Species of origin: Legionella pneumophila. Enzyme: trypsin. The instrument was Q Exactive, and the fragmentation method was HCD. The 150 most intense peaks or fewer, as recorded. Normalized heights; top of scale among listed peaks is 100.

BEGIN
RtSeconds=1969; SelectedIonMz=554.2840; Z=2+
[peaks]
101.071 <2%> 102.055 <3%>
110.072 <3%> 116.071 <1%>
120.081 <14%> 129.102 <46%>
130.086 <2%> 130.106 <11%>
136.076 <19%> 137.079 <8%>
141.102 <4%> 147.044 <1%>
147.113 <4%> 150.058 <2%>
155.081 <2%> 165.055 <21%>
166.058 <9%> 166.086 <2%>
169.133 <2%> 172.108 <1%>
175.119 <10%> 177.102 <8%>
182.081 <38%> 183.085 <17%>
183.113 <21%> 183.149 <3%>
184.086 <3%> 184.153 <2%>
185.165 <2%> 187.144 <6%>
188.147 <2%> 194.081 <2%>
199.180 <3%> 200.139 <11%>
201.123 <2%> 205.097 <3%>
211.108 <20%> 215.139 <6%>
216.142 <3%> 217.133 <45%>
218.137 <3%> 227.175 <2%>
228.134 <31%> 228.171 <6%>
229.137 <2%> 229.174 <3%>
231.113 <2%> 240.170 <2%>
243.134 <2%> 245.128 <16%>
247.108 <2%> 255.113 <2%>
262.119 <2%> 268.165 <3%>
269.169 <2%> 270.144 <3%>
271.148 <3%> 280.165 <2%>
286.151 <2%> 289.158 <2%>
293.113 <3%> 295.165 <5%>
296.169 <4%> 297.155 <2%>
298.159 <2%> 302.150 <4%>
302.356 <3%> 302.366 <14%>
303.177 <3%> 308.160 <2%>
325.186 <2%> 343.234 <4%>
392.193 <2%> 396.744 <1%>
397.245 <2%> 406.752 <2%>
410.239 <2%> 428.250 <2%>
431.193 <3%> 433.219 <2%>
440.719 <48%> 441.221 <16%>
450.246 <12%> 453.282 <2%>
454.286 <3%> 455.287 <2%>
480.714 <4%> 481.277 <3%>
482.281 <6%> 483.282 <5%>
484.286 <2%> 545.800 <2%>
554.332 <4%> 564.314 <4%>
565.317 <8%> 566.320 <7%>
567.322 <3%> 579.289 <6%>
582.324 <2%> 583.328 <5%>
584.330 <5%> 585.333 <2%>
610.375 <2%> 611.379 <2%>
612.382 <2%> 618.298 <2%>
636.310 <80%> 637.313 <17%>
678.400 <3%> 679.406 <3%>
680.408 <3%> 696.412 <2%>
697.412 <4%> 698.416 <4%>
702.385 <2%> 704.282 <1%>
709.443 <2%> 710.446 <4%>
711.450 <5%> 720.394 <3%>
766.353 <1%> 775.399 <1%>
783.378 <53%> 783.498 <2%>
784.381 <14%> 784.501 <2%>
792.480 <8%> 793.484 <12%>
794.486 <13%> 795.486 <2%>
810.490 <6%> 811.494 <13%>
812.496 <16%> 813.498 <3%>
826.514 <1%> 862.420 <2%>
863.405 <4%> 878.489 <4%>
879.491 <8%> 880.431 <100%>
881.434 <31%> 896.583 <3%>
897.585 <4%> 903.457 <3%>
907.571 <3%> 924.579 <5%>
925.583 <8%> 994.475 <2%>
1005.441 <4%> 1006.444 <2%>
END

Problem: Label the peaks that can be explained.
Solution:
y7: 880.43
y5: 636.31
y6: 783.38
y7(2+): 440.72
int(PF-CO): 217.13
b2: 228.13
y7 13C: 881.43
b2-NH3: 211.11
y5 13C: 637.31
y7(2+) 13C: 441.22
int(PF): 245.13
y6 13C: 784.38
Imm-F: 120.08
y3: 450.25
a2: 200.14
y1: 175.12
int(FG-CO): 177.10
y4: 579.29
y7-NH3: 863.41
int(PFG): 302.15
y2: 303.18
int(PFGE): 431.19
int(FG): 205.10
Imm-E: 102.06
int(PF-CO) 13C: 218.14
b3-NH3: 308.16
y3-NH3: 433.22
b2 13C: 229.14
y7-H2O: 862.42
Imm-Q: 101.07
y2-NH3: 286.15
y8: 994.48
y6(2+): 392.19
y5-H2O: 618.30
b3: 325.19
y6-NH3: 766.35

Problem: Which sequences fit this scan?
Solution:
#1 LNPFGEFQR (prob. 99%)

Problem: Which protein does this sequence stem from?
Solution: Electron transfer flavoprotein-ubiquinone oxidoreductase (C3928_06430, A0A2S6EZ04), residues 268 to 276; number of other genes with the same peptide: 6.

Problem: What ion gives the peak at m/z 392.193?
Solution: The peak at m/z 392.193 belongs to y6(2+), i.e. the last 6 residues (FGEFQR), charge 2+.

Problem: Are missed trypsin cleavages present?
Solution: No missed cleavages.

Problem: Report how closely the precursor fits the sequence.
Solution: Compared with the calculated m/z (554.2827), the error amounts to +2.3 ppm.